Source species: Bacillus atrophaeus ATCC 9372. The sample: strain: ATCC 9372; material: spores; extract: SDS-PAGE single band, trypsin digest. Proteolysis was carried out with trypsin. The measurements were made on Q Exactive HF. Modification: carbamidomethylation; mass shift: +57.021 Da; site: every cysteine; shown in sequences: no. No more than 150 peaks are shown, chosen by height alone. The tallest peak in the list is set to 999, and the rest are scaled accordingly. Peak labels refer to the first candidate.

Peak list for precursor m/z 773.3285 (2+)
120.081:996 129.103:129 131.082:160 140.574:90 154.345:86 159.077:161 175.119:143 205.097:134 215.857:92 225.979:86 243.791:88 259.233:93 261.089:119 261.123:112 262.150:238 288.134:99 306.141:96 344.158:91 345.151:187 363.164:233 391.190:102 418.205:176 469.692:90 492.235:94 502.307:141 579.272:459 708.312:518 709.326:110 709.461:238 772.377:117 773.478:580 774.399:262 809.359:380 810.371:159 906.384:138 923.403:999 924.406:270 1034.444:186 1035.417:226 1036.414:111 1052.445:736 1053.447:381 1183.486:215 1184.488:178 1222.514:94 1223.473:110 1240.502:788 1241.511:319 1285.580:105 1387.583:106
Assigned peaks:
| m/z | ion |
|---|---|
| 175.119 | y1 |
| 262.150 | y2 |
| 391.190 | y3 |
| 492.235 | y4 |
| 579.272 | y5 |
| 708.312 | y6 |
| 809.359 | y7 |
| 923.403 | y8 |
| 1052.445 | y9 |
| 1183.486 | y10 |
| 1240.502 | y11 |
| 1387.583 | y12 |
| 159.077 | b2 |
| 306.141 | b3 |
| 363.164 | b4 |
| 906.384 | y8-NH3 |
| 1034.444 | y9-H2O |
| 1035.417 | y9-NH3 |
| 1223.473 | y11-NH3 |
| 288.134 | b3-H2O |
| 345.151 | b4-H2O |
| 131.082 | a2 |
| 205.097 | FG internal |
| 261.089 | ME internal |
| 120.081 | Imm-F |
| 924.406 | y8 iso1 |
| 1036.414 | y9-NH3 iso1 |
| 1053.447 | y9 iso1 |
| 1184.488 | y10 iso1 |
| 1241.511 | y11 iso1 |
Best match: SAFGMENTESTESR, 99%
PTMs: none
Formula: C61H96N18O27S
Precursor error: +0.7 ppm
Matched intensity: 75%
Backbone bonds with an ion: 12 of 13
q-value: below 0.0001
Stretches of unproven order: S1-A2